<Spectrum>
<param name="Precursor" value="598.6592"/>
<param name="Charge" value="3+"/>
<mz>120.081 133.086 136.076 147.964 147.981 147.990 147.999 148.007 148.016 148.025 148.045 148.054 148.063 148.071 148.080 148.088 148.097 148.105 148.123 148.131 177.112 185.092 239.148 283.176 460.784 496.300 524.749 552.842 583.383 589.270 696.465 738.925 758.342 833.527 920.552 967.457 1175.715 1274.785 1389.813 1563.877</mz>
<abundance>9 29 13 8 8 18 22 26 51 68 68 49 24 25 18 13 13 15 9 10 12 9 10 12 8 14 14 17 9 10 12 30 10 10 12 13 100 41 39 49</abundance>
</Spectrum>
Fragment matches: y11+ (1175.715); y15+ (1563.877); y12+ (1274.785); y13+ (1389.813); y14++ (738.925); y10++ (552.842); y9++ (496.300); y8+ (920.552); y6+ (696.465); y7+ (833.527); y5+ (583.383); y8++ (460.784)
Match: ETSSDVALASHILTALR(+10.01) (prob. 99%)
Intensity explained: 37% | Cleavages seen: 11 of 16 | Protein: DNA fragmentation factor subunit alpha (DFFA, O00273) | Residues: 230-246 | Species: Homo sapiens | Neutral mass: 1792.956 Da

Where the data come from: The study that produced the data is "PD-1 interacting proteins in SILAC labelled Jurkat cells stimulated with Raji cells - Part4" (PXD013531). Organism of origin: Homo sapiens. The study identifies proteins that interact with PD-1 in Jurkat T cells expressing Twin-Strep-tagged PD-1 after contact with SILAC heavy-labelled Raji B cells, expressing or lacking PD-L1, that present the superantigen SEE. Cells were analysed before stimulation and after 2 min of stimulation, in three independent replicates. Sample details: strain: Jurkat T cells with heavy-labelled Raji B cells; material: PD-1-OST affinity-purified complexes from cell lysate; extract: Strep-Tactin affinity purification. Digested with trypsin. The instrument used was Orbitrap Fusion Lumos. The software merged each recognised isotope cluster into one peak at charge 1.